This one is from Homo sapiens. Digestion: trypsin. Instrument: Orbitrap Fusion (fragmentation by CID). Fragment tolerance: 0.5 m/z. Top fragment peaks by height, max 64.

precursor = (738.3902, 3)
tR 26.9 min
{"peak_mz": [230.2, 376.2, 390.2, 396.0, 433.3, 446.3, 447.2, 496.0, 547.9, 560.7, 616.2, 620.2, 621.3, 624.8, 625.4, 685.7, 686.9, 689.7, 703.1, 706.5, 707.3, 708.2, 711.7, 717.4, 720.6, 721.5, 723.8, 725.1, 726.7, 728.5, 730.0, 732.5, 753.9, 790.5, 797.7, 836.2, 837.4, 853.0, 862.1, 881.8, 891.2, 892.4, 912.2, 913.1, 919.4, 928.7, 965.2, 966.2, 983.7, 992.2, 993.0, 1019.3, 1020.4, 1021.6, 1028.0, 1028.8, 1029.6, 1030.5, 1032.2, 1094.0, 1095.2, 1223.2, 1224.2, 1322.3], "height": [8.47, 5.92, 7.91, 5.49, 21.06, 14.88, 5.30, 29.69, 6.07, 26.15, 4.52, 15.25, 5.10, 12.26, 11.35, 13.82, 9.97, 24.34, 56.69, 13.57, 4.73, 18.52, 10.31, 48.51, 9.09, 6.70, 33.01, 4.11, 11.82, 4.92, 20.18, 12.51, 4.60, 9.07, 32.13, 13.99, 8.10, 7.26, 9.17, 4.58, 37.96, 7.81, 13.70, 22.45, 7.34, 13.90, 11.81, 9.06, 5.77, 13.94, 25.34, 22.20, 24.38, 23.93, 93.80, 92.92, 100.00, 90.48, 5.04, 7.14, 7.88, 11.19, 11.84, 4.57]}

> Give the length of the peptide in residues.
13 amino acid residues.

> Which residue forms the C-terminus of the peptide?
K, lysine.

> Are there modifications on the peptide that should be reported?
Yes (a TMT 6/10/11-plex tag on the N-terminus, carbamidomethylation on C1, a TMT 6/10/11-plex tag on K11 and a TMT 6/10/11-plex tag on K13).

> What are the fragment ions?
376.2 y1
390.2 b1
396.0 y3^2+
433.3 y2
446.3 y4^2+
496.0 y5^2+
547.9 b7^2+
560.7 y6^2+
620.2 b3
621.3 b3 M+1
624.8 y7^2+
689.7 y8^2+
703.1 b10-18^2+
732.5 precursor-18^3+
753.9 y9^2+
790.5 y3
797.7 y10^2+
836.2 b5
853.0 y11-18^2+
862.1 y11^2+
881.8 b11-18^2+
891.2 b11^2+
912.2 y12^2+
919.4 b12^2+
965.2 b6
966.2 b6 M+1
1322.3 b9

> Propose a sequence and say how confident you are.
1. [+229.1629]-C[+57.0215]TESEEEEVTK[+229.1629]GK[+229.1629] | very high